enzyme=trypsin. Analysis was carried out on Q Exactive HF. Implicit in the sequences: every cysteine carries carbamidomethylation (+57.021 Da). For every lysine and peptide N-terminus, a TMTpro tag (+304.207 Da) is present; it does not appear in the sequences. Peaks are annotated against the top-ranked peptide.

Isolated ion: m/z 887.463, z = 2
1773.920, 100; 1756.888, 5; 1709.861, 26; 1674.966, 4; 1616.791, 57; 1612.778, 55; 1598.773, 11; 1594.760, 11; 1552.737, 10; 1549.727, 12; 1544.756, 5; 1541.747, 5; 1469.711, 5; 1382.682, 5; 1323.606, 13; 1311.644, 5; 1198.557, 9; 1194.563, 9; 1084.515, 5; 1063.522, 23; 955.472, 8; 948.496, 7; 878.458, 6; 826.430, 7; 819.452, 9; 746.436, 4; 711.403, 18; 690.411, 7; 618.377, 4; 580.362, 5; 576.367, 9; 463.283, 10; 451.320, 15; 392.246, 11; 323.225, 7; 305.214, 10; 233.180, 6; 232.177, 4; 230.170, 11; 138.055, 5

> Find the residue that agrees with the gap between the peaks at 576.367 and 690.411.
Taking the difference yields 114.044, in agreement with asparagine (N), residue mass 114.043.

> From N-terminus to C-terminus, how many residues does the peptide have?
Its length is 10 residues.

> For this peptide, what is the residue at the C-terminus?
Lysine (K)

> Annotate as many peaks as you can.
451.32 y1
580.36 y2
711.40 y3
826.43 y4
955.47 y5
1084.52 y6
1198.56 y7
1311.64 y8
1382.68 y9
392.25 b1
463.28 b2
576.37 b3
690.41 b4
819.45 b5
948.50 b6
1063.52 b7
1194.56 b8
1323.61 b9
878.46 prec-H2O²⁺
1773.92 prec
305.21 intact tag

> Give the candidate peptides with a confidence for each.
* SALNEEDMEK - 0.99

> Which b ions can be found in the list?
b1, b2, b3, b4, b5, b6, b7, b8 and b9.

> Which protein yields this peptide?
HEAT repeat containing 5B (Heatr5b, A0ABK0LGW6), residues 1689 to 1698.

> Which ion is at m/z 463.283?
m/z 463.283: b2, the first 2 residues (SA), charge 1+.